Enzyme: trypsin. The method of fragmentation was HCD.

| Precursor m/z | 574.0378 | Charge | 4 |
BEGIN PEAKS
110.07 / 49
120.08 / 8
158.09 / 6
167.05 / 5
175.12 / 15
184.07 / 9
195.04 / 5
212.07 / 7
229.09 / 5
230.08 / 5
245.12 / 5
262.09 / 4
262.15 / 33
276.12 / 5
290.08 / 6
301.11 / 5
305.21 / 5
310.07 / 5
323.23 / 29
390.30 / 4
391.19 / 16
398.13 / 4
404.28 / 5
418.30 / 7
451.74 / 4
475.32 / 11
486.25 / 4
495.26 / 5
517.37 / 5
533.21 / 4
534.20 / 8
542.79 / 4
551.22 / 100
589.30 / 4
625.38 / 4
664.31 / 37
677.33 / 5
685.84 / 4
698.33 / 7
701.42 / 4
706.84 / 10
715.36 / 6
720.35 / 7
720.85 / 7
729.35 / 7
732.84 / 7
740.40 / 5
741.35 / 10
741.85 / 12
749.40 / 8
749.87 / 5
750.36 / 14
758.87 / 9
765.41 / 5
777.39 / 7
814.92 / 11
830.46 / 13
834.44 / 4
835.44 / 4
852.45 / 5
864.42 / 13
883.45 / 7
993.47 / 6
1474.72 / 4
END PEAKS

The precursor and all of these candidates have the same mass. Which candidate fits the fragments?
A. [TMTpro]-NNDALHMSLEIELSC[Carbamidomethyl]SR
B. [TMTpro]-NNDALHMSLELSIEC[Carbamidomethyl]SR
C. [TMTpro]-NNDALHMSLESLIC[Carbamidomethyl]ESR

[TMTpro]-NNDALHMSLESLIC[Carbamidomethyl]ESR (C).

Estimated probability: 99%
Interpreted peaks: imm. H = 110.07, y(1)-17 = 158.09, y(1) = 175.12, ND internal = 230.08, y(2)-17 = 245.12, C[Carbamidomethyl]E-28 internal = 262.09, y(2) = 262.15, y(4)^2 = 276.12, C[Carbamidomethyl]E internal = 290.08, NDA internal = 301.11, intact tag = 305.21, y(3) = 391.19, y(4)-18 = 533.21, y(4)-17 = 534.20, y(4) = 551.22, y(5) = 664.31, b(10)-17^2 = 706.84, b(10)^2 = 715.36, b(11)-18^2 = 749.87, b(11)-17^2 = 750.36, b(11)^2 = 758.87, y(6) = 777.39, y(7) = 864.42, y(8) = 993.47